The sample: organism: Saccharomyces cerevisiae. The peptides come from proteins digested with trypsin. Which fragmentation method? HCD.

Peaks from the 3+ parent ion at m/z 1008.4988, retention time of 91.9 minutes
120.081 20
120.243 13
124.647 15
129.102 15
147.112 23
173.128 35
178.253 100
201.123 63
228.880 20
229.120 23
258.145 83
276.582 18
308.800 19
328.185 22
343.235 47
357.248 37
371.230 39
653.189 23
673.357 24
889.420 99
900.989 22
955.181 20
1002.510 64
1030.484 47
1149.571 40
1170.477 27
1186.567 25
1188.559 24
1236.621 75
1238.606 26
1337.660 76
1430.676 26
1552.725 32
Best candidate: TVGLPGSSNTTNSIAASQTSFISENDSPLK [90%]
PTMs: none
Chemical formula: C127H207N35O50
Explained intensity: 62%
Bond coverage: 12 of 29
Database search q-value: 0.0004
Order taken from the database: T1-V2, P5-A16, S17-Q18, S23-E24, N25-S27, P28-L29
Peak labels: 120.08 [imm F] | 129.10 [y1-18] | 147.11 [y1] | 173.13 [a2] | 201.12 [b2] | 258.15 [b3] | 343.24 [a4] | 357.25 [y3] | 371.23 [b4] | 673.36 [y6] | 889.42 [y8] | 1002.51 [y9] | 1149.57 [y10] | 1236.62 [y11] | 1337.66 [y12] | 1552.73 [y14]